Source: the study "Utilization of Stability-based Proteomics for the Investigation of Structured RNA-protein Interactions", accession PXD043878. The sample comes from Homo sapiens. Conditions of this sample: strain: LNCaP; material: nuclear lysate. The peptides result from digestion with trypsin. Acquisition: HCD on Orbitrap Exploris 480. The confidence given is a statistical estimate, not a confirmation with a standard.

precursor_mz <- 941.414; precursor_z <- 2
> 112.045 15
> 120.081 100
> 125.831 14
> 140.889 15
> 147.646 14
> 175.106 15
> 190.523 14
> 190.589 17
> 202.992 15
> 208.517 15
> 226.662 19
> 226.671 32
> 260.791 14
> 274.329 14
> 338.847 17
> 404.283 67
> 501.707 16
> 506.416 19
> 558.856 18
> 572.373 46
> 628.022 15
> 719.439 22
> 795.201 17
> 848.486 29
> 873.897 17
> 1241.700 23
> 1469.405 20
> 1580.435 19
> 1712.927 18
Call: (tmtpro)-VPAFEGDDGFC(mmts)VFE (confidence 70%)
Precursor neutral mass: 1880.813 Da
Labelled peaks:
- 120.081: imm. F
- 404.283: b1
- 572.373: b3
- 848.486: b5
- 719.439: b4